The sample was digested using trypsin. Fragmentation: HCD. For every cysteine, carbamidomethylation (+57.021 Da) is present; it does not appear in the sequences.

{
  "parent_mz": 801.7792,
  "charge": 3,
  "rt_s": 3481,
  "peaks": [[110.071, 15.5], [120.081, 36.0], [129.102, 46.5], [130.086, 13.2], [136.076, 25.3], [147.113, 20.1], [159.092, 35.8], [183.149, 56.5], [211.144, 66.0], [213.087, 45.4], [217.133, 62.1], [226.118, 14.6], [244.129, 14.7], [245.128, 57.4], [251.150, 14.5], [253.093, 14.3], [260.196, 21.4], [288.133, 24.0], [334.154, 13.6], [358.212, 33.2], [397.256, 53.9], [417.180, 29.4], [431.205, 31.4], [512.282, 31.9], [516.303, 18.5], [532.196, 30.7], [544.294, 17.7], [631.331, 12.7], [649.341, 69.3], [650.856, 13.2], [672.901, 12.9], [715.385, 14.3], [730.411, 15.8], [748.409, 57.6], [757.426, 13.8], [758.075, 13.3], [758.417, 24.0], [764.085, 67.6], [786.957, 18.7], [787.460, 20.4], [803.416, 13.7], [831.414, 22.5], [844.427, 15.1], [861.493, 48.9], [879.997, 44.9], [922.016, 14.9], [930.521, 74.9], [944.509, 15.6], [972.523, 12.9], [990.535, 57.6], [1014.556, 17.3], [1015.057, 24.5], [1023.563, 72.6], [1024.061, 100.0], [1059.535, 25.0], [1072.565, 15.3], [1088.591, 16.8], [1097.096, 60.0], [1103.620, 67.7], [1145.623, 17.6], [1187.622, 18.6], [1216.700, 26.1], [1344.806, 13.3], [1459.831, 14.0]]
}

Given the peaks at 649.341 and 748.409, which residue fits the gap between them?
The observed gap, 99.068, agrees with the residue mass of valine (V), 99.068.

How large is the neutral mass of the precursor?
Applying (m/z − 1.00728) × 3 yields 2402.316 Da.

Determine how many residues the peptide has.
It has 19 residues.

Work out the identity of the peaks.
y1 +K	147.113
y2 +L	260.196
y3 +H	397.256
y4 +D	512.282
y5 +H	649.341
y6 +V	748.409
y7 +L	861.493
y8 +E	990.535
y9 +L	1103.620
y10 +I	1216.700
y11 +K	1344.806
y11²⁺	672.901
y12 +D	1459.831
y12²⁺	730.411
y13²⁺ +L	786.957
y14²⁺ +W	879.997
y15²⁺ +T	930.521
y16²⁺ +W	1023.563
y17²⁺ +F	1097.096
y18²⁺ +P	1145.623
y18³⁺	764.085
b2 +LP	211.144
b3 +F	358.212
b4 +W	544.294
b6 +TW	831.414
b7 +L	944.509
b8 +D	1059.535
b9 +K	1187.622
b10²⁺ +I	650.856
b17²⁺	1072.565
y1-H2O	129.102
y1-NH3	130.086
y5-H2O	631.331
y8-H2O	972.523
y15-NH3²⁺	922.016
y16-H2O²⁺	1014.556
y17-NH3²⁺	1088.591
a2	183.149
int(PF-CO)	217.133
int(DK)	244.129
int(PF)	245.128
int(HL)	251.150
int(HD)	253.093
int(WT)	288.133
int(FW)	334.154
int(PFW)	431.205
imm(H)	110.071
imm(F)	120.081
imm(W)	159.092
y13²⁺ isotope	787.460
y16-H2O²⁺ isotope	1015.057
y16²⁺ isotope	1024.061

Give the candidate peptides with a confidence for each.
LPFWTWLDKILELVHDHLK 99%